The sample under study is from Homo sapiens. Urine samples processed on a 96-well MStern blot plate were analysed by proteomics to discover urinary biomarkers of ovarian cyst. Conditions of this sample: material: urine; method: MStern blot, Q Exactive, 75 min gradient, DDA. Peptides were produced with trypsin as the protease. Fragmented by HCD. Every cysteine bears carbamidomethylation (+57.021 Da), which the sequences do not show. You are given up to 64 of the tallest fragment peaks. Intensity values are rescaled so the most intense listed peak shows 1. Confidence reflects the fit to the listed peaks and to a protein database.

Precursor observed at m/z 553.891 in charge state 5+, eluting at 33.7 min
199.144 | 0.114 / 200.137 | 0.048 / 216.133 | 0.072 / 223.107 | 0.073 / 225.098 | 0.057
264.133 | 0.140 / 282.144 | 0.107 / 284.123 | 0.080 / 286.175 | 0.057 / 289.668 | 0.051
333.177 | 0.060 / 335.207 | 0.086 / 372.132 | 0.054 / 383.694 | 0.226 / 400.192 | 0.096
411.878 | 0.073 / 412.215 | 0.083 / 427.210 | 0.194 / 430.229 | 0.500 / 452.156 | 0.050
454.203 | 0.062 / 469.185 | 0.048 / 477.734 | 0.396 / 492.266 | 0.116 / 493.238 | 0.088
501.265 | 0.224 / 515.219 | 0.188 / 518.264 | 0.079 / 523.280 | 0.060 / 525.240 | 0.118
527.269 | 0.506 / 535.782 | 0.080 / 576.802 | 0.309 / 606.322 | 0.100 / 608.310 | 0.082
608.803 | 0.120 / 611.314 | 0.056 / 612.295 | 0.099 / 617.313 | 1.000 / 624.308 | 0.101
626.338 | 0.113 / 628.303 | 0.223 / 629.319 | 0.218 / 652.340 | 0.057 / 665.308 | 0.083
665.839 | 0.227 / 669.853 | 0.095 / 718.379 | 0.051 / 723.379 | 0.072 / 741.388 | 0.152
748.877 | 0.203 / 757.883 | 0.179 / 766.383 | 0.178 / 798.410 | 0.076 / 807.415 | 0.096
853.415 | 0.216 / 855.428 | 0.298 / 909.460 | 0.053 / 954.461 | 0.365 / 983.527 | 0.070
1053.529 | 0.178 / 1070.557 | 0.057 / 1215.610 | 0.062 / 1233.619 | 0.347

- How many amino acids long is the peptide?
  25 amino acid residues.

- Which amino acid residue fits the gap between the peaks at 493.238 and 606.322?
  The gap is 113.084, which matches leucine or isoleucine (L/I), residue mass 113.084.

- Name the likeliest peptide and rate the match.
  YSKNILDRQDPPSVVVTSHQAPGEK [very strong, 99%]

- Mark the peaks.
  617.313	b10^2+
527.269	y10^2+
430.229	y4
477.734	y9^2+
954.461	y9
1233.619	b10
576.802	y11^2+
665.839	b11^2+
383.694	y7^2+
501.265	y5
629.319	y6
853.415	y8
748.877	b13-18^2+
427.210	y8^2+
515.219	internal-DRQD
757.883	b13^2+
1053.529	y10
766.383	y7
264.133	internal-PPS-18
608.803	b10-17^2+
199.144	internal-VV
626.338	y12^2+
282.144	internal-PPS
606.322	b5
612.295	y6-17
807.415	b14^2+
400.192	internal-DRQ
669.853	y13^2+
493.238	b4
412.215	y4-18
608.310	b10-18^2+
284.123	internal-PGE
518.264	y10-18^2+
798.410	b14-18^2+
411.878	b10^3+
223.107	a2
216.133	internal-SK
1215.610	b10-18
454.203	internal-TSHQ
333.177	y3
286.175	internal-SVV
225.098	internal-SH
611.314	y6-18
718.379	y14^2+